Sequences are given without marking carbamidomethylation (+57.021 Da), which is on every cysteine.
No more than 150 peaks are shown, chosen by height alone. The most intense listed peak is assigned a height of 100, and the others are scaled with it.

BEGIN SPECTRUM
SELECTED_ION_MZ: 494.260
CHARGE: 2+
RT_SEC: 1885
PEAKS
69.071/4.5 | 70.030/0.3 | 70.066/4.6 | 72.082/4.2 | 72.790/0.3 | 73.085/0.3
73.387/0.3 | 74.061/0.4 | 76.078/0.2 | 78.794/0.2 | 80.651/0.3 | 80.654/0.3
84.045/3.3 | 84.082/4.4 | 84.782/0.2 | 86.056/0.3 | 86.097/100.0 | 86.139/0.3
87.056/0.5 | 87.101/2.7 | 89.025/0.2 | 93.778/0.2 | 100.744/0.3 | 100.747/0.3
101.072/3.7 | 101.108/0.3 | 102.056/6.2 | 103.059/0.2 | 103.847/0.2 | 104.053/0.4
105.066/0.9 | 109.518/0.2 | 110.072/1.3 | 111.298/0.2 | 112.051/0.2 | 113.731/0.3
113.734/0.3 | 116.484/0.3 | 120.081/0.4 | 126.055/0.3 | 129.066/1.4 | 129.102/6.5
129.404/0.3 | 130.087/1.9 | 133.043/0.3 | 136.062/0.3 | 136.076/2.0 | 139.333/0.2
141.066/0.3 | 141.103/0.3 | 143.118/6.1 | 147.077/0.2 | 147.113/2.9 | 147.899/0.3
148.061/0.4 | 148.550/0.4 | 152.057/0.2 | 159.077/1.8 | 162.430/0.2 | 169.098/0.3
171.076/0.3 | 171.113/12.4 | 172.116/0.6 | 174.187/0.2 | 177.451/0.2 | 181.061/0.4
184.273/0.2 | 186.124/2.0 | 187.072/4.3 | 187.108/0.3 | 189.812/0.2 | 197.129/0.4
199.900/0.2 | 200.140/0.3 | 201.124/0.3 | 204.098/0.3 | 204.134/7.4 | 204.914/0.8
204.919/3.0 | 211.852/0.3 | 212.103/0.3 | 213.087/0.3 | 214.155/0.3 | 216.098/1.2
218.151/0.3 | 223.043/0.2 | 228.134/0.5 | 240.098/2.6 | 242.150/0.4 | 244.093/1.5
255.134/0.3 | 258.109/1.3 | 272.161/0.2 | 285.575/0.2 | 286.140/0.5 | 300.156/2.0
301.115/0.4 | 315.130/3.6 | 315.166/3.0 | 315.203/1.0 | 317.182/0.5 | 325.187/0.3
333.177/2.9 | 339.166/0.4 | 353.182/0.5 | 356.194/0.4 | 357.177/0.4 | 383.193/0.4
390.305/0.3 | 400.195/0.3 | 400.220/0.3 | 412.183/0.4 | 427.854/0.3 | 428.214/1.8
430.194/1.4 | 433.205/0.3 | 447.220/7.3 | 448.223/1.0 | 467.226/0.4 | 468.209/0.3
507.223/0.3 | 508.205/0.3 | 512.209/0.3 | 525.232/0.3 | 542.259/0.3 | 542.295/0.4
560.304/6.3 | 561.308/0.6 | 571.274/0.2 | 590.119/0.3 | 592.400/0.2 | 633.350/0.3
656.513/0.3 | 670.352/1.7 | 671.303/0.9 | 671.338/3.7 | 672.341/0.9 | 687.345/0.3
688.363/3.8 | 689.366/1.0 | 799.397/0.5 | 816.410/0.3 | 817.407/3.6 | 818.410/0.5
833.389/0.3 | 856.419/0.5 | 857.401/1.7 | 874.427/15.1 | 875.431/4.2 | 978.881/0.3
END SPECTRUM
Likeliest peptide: IGEQLNEGK
Est. probability: 0.99
Formula: C41H70N12O16
Calculated monoisotopic mass: 986.5033 Da
Matched intensity: 83%
Cleavages seen: 8 of 8
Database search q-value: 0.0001
Fragment matches: immonium E-H2O at 84.045; immonium K-NH3 at 84.082; immonium L/I at 86.097; immonium N at 87.056; immonium L/I 13C at 87.101; immonium Q at 101.072; immonium K at 101.108; immonium E at 102.056; immonium E 13C at 103.059; y1-H2O at 129.102; y1-NH3 at 130.087; a2 at 143.118; y1 at 147.113; int(GE-CO) at 159.077; b2 at 171.113; b2 13C at 172.116; y2-H2O at 186.124; int(GE) at 187.072; y2-NH3 at 187.108; int(LN-CO) at 200.140; y2 at 204.134; int(QL-CO) at 214.155; int(NE-CO) at 216.098; int(LN) at 228.134; int(EQ-H2O) at 240.098; int(QL) at 242.150; int(NE) at 244.093; int(EQ) at 258.109; a3 at 272.161; b3 at 300.156; int(NEG) at 301.115; int(GEQ) at 315.130; y3-H2O at 315.166; y3 at 333.177; int(LNE-H2O) at 339.166; int(QLN) at 356.194; int(LNE) at 357.177; a4 at 400.220; b4 at 428.214; y4-NH3 at 430.194; y4 at 447.220; y4 13C at 448.223; y5-H2O at 542.295; y5 at 560.304; y5 13C at 561.308; y6-H2O at 670.352; y6-NH3 at 671.338; y6-NH3 13C at 672.341; y6 at 688.363; y6 13C at 689.366; y7-H2O at 799.397; y7 at 817.407; y7 13C at 818.410; y8-H2O at 856.419; y8-NH3 at 857.401; y8 at 874.427; y8 13C at 875.431

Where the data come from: Digestion of the proteins employed trypsin. MS used: Q Exactive.